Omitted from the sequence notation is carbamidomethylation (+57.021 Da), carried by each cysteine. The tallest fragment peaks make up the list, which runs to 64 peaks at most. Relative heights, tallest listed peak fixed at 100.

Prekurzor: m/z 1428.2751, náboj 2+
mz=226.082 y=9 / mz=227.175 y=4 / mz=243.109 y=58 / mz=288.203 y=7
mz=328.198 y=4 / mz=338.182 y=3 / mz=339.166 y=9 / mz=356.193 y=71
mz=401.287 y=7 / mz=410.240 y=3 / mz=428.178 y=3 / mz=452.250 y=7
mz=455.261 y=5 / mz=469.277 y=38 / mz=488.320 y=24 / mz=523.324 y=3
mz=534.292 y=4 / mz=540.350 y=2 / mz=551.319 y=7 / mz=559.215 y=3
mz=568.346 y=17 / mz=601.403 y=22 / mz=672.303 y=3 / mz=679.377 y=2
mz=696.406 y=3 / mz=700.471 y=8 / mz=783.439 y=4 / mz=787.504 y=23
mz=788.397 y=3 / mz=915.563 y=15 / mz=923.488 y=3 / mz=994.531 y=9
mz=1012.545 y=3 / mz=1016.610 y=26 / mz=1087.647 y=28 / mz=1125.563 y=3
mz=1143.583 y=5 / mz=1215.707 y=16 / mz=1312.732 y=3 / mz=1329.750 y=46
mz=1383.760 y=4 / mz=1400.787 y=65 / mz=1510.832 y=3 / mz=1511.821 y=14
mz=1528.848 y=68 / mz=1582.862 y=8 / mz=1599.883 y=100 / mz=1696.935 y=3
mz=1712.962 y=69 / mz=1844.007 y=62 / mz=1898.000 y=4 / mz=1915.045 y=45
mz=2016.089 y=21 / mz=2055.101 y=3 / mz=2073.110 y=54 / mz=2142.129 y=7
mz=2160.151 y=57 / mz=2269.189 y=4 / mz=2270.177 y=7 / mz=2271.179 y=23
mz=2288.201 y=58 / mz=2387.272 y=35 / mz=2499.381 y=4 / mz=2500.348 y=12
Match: NQILVQSGTAMLAQANQATQSVLSLLR 99%
Theoretical neutral mass: 2854.5335 Da; Explained intensity: 97%; Backbone bonds with an ion: 24 of 26; Source protein: Flagellar filament 33 kDa core protein (P21989); Neutral mass: 2854.536 Da
Matched peaks: {"1599.883": "y15+", "356.193": "b3+", "1712.962": "y16+", "1528.848": "y14+", "1400.787": "y13+", "1844.007": "y17+", "2288.201": "y22+", "243.109": "b2+", "2160.151": "y21+", "2073.110": "y20+", "1329.750": "y12+", "1915.045": "y18+", "469.277": "b4+", "2387.272": "y23+", "1087.647": "y10+", "1016.610": "y9+", "488.320": "y4+", "787.504": "y7+", "2271.179": "y22-NH3+", "601.403": "y5+", "2016.089": "y19+", "568.346": "b5+", "1215.707": "y11+", "915.563": "y8+", "1511.821": "y14-NH3+", "2500.348": "y24+", "339.166": "b3-NH3+", "994.531": "b10-H2O+", "226.082": "b2-NH3+", "700.471": "y6+", "1582.862": "y15-NH3+", "452.250": "b4-NH3+", "288.203": "y2+", "551.319": "b5-NH3+", "2270.177": "y22-H2O+", "2142.129": "y21-H2O+", "401.287": "y3+", "1143.583": "b11+", "783.439": "b7+", "227.175": "int. IL", "328.198": "a3+", "1383.760": "y13-NH3+", "696.406": "b6+", "1312.732": "y12-NH3+", "1012.545": "b10+", "1510.832": "y14-H2O+", "1125.563": "b11-H2O+", "923.488": "b9-H2O+", "2055.101": "y20-H2O+", "338.182": "b3-H2O+", "679.377": "b6-NH3+", "540.350": "a5+"}

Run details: Recorded for this sample: organism: Treponema phagedenis; material: cell pellet. Protein digestion was performed with trypsin. The instrument in this experiment was Q Exactive.